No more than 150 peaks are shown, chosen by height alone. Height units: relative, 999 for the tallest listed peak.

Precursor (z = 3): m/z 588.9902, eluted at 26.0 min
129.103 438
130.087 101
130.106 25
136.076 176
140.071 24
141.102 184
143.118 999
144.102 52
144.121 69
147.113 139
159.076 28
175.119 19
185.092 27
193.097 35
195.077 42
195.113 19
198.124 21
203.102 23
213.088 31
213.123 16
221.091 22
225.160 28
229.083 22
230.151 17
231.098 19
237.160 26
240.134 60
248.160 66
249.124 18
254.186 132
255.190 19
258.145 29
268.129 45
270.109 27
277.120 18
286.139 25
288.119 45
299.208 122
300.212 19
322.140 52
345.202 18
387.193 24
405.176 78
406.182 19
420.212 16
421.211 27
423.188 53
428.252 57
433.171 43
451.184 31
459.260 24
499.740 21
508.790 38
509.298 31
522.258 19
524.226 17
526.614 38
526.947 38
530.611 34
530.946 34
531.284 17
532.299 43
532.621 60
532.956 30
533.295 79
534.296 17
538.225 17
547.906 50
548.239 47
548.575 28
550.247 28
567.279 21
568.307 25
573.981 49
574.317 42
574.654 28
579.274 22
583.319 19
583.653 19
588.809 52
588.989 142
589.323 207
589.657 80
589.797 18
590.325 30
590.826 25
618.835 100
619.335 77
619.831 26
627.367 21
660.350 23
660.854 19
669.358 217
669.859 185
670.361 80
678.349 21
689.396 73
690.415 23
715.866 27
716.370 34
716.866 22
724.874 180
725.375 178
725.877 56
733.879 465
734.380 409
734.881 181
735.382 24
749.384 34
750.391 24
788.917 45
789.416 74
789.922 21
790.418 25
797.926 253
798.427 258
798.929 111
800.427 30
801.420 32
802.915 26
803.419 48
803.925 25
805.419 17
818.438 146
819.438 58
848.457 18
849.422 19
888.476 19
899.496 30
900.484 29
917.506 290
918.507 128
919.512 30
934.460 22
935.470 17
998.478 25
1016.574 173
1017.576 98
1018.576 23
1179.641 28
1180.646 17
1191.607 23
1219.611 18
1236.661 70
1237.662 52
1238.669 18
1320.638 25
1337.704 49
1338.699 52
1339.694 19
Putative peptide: (+57.02)-LKETGYVVERPSTTK [0.85]
Mass error: +4.0 ppm; Protein match: Bcl-2-associated transcription factor 1 (BCLAF1, Q9NYF8); Organism: Homo sapiens; Neutral mass: 1763.949 Da; Order not shown by the fragments: P11-T13
Annotation:
147.113  y1
248.160  y2
533.295  y5
689.396  y6
345.202  y6 2+
818.438  y7
917.506  y8
459.260  y8 2+
1016.574  y9
508.790  y9 2+
1179.641  y10
1236.661  y11
618.835  y11 2+
1337.704  y12
669.358  y12 2+
733.879  y13 2+
797.926  y14 2+
299.208  b2
428.252  b3
749.384  b6
848.457  b7
129.103  y1-H2O
130.087  y1-NH3
230.151  y2-H2O
258.145  y5-H2O 2+
800.427  y7-H2O
899.496  y8-H2O
900.484  y8-NH3
660.350  y12-H2O 2+
724.874  y13-H2O 2+
788.917  y14-H2O 2+
789.416  y14-NH3 2+
141.102  b2-H2O 2+
568.307  b5-H2O
143.118  a1
583.319  precursor-NH3 3+
588.989  precursor 3+
159.076  internal TG
185.092  internal PS
193.097  internal GY-CO
203.102  internal TT
213.088  internal ET-H2O
221.091  internal GY
231.098  internal ET
268.129  internal PST-H2O
270.109  internal ETG-H2O
286.139  internal PST
288.119  internal ETG
322.140  internal TGY
421.211  internal TGYV
451.184  internal ETGY
136.076  imm Y
130.106  y1-H2O isotope
144.121  a1 isotope
300.212  b2 isotope
534.296  y5 isotope
583.653  precursor-NH3 3+ isotope
589.323  precursor 3+ isotope
589.657  precursor 3+ 2nd isotope
619.335  y11 2+ isotope
660.854  y12-H2O 2+ isotope
669.859  y12 2+ isotope
670.361  y12 2+ 2nd isotope
725.375  y13-H2O 2+ isotope
725.877  y13-H2O 2+ 2nd isotope
734.380  y13 2+ isotope
734.881  y13 2+ 2nd isotope
735.382  y13 2+ 3rd isotope
750.391  b6 isotope
789.922  y14-NH3 2+ isotope
790.418  y14-NH3 2+ 2nd isotope
798.427  y14 2+ isotope
798.929  y14 2+ 2nd isotope
819.438  y7 isotope
918.507  y8 isotope
919.512  y8 2nd isotope
1017.576  y9 isotope
1018.576  y9 2nd isotope
1180.646  y10 isotope
1237.662  y11 isotope
1238.669  y11 2nd isotope
1338.699  y12 isotope
1339.694  y12 2nd isotope

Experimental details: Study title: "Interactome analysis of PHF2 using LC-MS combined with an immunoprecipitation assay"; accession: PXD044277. organism=Homo sapiens. Sample conditions: strain: HepG2; material: cells; genotype: overexpression of Flag/SBP-tagged PHF2; extract: anti-Flag affinity pull-down; treatment: bait: Flag/SBP-PHF2. Proteolysis: trypsin. Tandem mass spectra were obtained on Q Exactive by means of HCD fragmentation.